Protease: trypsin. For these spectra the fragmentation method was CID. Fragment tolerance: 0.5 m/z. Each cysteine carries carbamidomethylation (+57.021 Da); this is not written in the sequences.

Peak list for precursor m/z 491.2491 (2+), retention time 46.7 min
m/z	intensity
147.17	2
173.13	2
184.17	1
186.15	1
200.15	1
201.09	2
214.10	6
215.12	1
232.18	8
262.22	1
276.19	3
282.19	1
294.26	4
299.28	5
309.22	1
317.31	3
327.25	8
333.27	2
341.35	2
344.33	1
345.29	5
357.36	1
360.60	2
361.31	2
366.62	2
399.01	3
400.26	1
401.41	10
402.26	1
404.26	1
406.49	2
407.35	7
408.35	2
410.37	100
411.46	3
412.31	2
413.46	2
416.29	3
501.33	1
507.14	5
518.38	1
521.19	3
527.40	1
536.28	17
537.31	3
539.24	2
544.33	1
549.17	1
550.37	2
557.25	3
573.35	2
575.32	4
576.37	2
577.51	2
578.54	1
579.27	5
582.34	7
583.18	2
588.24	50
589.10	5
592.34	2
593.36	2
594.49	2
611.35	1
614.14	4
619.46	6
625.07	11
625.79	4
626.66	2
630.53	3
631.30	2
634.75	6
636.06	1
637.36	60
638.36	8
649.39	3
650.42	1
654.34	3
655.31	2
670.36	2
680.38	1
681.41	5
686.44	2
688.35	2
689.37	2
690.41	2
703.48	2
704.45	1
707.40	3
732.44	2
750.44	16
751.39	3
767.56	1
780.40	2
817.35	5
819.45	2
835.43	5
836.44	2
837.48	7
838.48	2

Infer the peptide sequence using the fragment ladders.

A precursor at m/z 491.2491 with charge 2+ means a neutral mass of 980.484 Da.

y ions, from the C-terminus, starting at water plus a proton (19.018):
y2 294.26: +275.24 = tentatively C(+57.02) + D, or F + K/Q, or K/Q + M(+15.99), order unknown
y3 407.35: +113.09 = L/I
y4 536.28: +128.93 = E
y5 637.36: +101.08 = T
y6 750.44: +113.08 = L/I
y7 837.48: +87.04 = S
Taking the last y ion from MH+ leaves 144.01 = tentatively G + S, order unknown

The b-ion series, read from the N-terminus, with a start of 1.007 (one proton):
b? 232.18: +231.17 = tentatively A + C(+57.02), order unknown
b? 345.29: +113.11 = L/I
b? 575.32: +230.03 = tentatively D + D, or E + T, or M + V, order unknown
b? 835.43: +260.11 = tentatively E + M, or F + L/I, or L/I + M(+15.99), or P + Y, order unknown
Gap from the last b ion to MH+ - H2O: 128.05 = K/Q

From b 835.43, y 294.26 and the neutral mass: 147.19 = a mass that would fit F, or M(+15.99)

So far the sequence reads {144.01}SLTEL{147.19}(K/Q), with masses in place of the unread parts. L stands for leucine or isoleucine, which have the same mass.

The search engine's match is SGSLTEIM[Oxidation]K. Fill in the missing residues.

The gap of 144.01 is SG, calculated 144.053.
The gap of 147.19 is M[Oxidation], calculated 147.035.
Whole peptide: calculated 980.485 Da, measured 980.484.

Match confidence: confident, 99%
Fragment annotation:
- b3-H2O, 214.10
- b3, 232.18
- y2-H2O, 276.19
- y2, 294.26
- b4-H2O, 327.25
- b4, 345.29
- y3, 407.35
- y3+i, 408.35
- y7-H2O^2, 410.37
- y4, 536.28
- y4+i, 537.31
- b6-H2O, 557.25
- b6, 575.32
- y5, 637.36
- y5+i, 638.36
- y6, 750.44
- y6+i, 751.39
- b8-H2O, 817.35
- y7-H2O, 819.45
- b8, 835.43
- b8+i, 836.44
- y7, 837.48
- y7+i, 838.48